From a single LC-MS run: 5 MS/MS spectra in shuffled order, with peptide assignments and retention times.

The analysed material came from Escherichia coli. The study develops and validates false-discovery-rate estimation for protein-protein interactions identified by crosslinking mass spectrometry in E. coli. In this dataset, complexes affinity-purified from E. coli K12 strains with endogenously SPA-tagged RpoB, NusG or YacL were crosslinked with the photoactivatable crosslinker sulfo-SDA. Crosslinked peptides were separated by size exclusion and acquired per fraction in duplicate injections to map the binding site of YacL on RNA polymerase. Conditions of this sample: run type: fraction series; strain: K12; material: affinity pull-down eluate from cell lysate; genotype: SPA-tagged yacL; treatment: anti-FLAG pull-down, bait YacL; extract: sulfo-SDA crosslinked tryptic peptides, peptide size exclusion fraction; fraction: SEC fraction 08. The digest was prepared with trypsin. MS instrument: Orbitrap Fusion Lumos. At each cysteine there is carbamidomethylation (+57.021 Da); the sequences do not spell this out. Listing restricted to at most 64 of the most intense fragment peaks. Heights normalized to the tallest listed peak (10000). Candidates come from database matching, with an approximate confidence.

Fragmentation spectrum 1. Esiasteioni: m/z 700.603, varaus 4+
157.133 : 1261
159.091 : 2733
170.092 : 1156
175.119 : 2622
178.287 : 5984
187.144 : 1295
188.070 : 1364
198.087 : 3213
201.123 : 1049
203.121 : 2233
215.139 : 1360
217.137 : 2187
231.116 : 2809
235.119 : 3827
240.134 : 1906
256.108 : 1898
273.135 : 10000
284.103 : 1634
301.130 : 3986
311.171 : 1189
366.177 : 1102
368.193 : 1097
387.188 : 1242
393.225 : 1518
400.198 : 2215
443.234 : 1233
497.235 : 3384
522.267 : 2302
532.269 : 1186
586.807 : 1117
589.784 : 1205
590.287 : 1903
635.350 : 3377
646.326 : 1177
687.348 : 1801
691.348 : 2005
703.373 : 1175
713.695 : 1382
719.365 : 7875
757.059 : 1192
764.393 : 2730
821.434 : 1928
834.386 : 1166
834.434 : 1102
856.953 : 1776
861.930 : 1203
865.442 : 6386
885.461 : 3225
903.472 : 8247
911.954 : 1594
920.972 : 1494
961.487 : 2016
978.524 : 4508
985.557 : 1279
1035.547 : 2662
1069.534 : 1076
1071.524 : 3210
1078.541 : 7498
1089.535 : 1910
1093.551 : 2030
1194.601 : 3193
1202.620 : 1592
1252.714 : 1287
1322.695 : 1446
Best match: NWVMIPHVTHFDKTDITELEAFR (0.99)
Fragment ions: a2 (273.14), y12++ (719.37), b9 (1078.54), y7 (865.44), y8 (978.52), b2 (301.13), PH internal (235.12), y5 (635.35), y10 (1194.60), VM internal (231.12), immonium W (159.09), y6 (764.39), y1 (175.12), y4 (522.27), VM-CO internal (203.12), b3 (400.20), y9 (1093.55), y16++ (961.49), b2-NH3 (284.10), y15++ (911.95), y3 (393.23), y11 (1322.70), IT internal (215.14), IT-CO internal (187.14), y19+++ (757.06), y18-H2O++ (1069.53), VT internal (201.12)
RT (min): 55.9

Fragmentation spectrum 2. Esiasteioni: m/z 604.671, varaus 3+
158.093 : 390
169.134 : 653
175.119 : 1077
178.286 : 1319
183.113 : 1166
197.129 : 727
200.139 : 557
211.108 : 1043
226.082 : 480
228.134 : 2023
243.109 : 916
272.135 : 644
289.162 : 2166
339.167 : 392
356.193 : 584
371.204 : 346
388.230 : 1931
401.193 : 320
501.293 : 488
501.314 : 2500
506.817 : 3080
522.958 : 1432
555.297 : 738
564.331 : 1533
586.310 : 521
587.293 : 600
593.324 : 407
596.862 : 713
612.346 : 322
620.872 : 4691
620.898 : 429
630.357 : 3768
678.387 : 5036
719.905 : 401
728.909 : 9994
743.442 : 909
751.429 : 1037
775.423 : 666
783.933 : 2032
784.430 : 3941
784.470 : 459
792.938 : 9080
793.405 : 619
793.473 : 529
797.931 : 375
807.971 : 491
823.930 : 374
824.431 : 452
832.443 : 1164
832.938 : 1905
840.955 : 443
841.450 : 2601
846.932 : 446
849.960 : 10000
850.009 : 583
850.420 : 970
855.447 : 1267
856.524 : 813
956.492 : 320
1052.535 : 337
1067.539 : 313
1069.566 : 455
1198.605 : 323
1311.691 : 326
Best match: INQTDIDRLIELVGGR (0.99)
Fragment ions: y15++ (849.96), y13++ (728.91), y14++ (792.94), y12++ (678.39), y11++ (620.87), y14-NH3++ (784.43), y6 (630.36), y9++ (506.82), y15-NH3++ (841.45), y5 (501.31), y3 (289.16), y14-H2O++ (783.93), b2 (228.13), y4 (388.23), y10++ (564.33), y1 (175.12), b2-NH3 (211.11), NQ internal (243.11), y7 (743.44), y8 (856.52), y3-NH3 (272.14), b3 (356.19), a2 (200.14), b9 (1069.57), y15-H2O++ (840.96), y13-H2O++ (719.91), b3-NH3 (339.17), y1-NH3 (158.09), y4-NH3 (371.20), b9-NH3 (1052.54), b11 (1311.69), y6-H2O (612.35)
RT (min): 71.7

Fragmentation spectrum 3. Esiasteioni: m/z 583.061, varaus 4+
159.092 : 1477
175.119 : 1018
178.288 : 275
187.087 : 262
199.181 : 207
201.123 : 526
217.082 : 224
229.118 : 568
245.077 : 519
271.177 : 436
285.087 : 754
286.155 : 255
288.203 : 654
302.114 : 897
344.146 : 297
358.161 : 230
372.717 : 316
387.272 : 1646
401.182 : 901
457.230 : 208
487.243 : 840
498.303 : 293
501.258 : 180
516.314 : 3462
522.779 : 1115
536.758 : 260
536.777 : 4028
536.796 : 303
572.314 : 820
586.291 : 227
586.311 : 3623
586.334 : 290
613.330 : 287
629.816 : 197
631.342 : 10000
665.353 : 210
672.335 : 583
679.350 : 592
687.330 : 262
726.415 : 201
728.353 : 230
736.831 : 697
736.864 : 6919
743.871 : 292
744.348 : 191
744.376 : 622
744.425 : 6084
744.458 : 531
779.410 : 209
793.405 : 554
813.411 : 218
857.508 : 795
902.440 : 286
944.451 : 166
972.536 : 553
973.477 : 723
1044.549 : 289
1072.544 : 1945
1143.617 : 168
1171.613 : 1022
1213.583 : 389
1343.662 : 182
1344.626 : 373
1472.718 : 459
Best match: KMVEREEAVVWDILDEVIR (0.99)
Fragment ions: y5 (631.34), b12++ (736.86), y6 (744.43), b9++ (536.78), b10++ (586.31), y4 (516.31), b9 (1072.54), y3 (387.27), immonium W (159.09), b10 (1171.61), y1 (175.12), VWD internal (401.18), WD internal (302.11), b8++ (487.24), y7 (857.51), b8 (973.48), y2 (288.20), b11++ (679.35), VE internal (229.12), b13++ (793.41), y8 (972.54), VE-CO internal (201.12), DE internal (245.08), b12 (1472.72), y2-NH3 (271.18), y6++ (372.72), DEV internal (344.15), y4-H2O (498.30), a9 (1044.55), y5-H2O (613.33), b7 (902.44), VW internal (286.16), LDE internal (358.16), b12-NH3++ (728.35), DE-CO internal (217.08), DILD internal (457.23), y6-H2O (726.42), a10 (1143.62)
RT (min): 73.6

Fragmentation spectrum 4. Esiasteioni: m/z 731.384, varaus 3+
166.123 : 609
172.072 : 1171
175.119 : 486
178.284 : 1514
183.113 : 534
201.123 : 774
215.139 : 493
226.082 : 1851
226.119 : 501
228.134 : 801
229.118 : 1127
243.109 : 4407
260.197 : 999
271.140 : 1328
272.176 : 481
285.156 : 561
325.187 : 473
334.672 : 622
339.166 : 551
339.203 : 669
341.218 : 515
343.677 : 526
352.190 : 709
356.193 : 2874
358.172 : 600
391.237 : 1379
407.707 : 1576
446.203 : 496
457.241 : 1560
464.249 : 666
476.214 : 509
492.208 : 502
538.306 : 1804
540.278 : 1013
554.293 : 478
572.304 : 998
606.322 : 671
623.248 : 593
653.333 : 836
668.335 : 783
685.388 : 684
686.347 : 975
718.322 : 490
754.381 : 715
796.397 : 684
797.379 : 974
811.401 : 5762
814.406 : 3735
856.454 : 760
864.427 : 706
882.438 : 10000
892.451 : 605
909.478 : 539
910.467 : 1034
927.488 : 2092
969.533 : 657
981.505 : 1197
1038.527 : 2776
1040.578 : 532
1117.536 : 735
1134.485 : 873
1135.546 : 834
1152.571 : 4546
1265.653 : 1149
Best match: NQLTTQQLINGVAGTDFMLK (0.99)
Fragment ions: y8 (882.44), y7 (811.40), y11 (1152.57), b2 (243.11), b7 (814.41), b3 (356.19), y10 (1038.53), b8 (927.49), b2-NH3 (226.08), y4 (538.31), b4 (457.24), y3 (391.24), NGV internal (271.14), y9 (981.51), NG internal (172.07), y12 (1265.65), b8-NH3 (910.47), b5-H2O (540.28), y2 (260.20), b6 (686.35), b7-NH3 (797.38), y5 (653.33), y11-NH3 (1135.55), IN internal (228.13), b6-H2O (668.34), y6 (754.38), y8-H2O (864.43), b7-H2O (796.40), TQQ internal (358.17), ING internal (285.16), b3-NH3 (339.17), b8-H2O (909.48), b9 (1040.58), LIN internal (341.22), LT internal (215.14)
RT (min): 66.3

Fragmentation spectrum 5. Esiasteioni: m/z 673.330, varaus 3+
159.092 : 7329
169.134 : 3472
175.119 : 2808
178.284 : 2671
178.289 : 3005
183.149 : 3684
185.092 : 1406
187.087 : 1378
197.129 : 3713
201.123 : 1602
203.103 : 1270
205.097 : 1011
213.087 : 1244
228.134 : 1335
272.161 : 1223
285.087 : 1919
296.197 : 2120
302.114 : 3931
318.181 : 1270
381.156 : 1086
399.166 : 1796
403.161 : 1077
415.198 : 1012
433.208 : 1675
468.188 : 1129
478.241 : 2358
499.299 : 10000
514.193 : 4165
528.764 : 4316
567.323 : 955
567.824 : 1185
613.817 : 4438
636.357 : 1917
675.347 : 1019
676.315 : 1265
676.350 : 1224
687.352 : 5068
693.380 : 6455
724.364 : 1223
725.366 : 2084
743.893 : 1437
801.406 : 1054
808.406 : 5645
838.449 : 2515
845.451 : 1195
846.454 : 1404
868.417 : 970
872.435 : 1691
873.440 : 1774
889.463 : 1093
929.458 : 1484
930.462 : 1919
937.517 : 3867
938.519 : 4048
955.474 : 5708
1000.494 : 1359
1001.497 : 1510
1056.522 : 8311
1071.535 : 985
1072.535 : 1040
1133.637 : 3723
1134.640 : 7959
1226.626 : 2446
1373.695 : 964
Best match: ETWDLFGITFDGHPNLR (0.99)
Fragment ions: y4 (499.30), y9 (1056.52), immonium W (159.09), y6 (693.38), y8 (955.47), y7 (808.41), y12++ (687.35), y11++ (613.82), y9++ (528.76), b4-H2O (514.19), WD internal (302.11), y1 (175.12), y11 (1226.63), y8++ (478.24), y5 (636.36), b3-H2O (399.17), DLFG internal (433.21), y13++ (743.89), NL internal (228.13), a2 (203.10), LFG internal (318.18), b2-H2O (213.09), y6-NH3 (676.35), GIT internal (272.16), TWD internal (403.16), y14++ (801.41), WDL internal (415.20), FG internal (205.10), y12 (1373.70)
RT (min): 69.7